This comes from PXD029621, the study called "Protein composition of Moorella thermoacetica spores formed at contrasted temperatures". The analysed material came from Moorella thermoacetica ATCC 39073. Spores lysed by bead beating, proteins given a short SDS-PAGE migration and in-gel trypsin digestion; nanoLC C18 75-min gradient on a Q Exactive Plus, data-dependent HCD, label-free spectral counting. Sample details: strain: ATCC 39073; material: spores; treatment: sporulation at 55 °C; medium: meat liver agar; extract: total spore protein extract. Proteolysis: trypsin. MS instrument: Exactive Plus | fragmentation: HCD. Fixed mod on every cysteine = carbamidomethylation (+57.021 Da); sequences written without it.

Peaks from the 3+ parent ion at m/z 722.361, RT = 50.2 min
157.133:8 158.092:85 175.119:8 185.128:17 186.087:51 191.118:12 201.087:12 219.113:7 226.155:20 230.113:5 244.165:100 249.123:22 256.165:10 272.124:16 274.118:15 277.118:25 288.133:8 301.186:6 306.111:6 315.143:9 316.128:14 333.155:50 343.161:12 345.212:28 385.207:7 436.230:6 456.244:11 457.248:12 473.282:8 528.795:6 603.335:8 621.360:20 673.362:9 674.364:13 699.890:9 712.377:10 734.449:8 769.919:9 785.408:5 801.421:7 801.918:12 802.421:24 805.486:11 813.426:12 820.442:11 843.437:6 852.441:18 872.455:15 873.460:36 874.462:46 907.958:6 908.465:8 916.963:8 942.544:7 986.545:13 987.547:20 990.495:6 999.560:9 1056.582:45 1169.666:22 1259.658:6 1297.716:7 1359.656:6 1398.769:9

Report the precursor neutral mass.
2164.061 Da = 3 × (m/z − 1.00728).

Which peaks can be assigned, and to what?
157.133: int AI-CO
158.092: a2
185.128: int AI
186.087: b2
191.118: int AF-CO
219.113: int AF
226.155: y2-H2O
230.113: int TQ
244.165: y2
249.123: int FE-CO
277.118: int FE
306.111: int TGM[Oxidation]
315.143: b3-H2O
316.128: b3-NH3
333.155: b3
345.212: y3
528.795: y10^2
621.360: y5
699.890: y13^2
734.449: y6
769.919: y15-CH4SO^2
801.918: y15^2
802.421: y15^2 13C
805.486: y7
820.442: y16-CH4SO^2
843.437: y16-H2O^2
852.441: y16^2
907.958: y17-H2O^2
908.465: y17-H2O^2 13C
916.963: y17^2
942.544: y8
990.495: y18^2
999.560: y9
1056.582: y10
1169.666: y11
1297.716: y12
1398.769: y13

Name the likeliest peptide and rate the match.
{"NAFETGM[Oxidation]TQLGGHAIYLTPK": 0.99}

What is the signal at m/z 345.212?
m/z 345.212 is assigned as y3, that is, the last 3 residues (TPK), charge 1+.

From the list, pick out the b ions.
b2 and b3.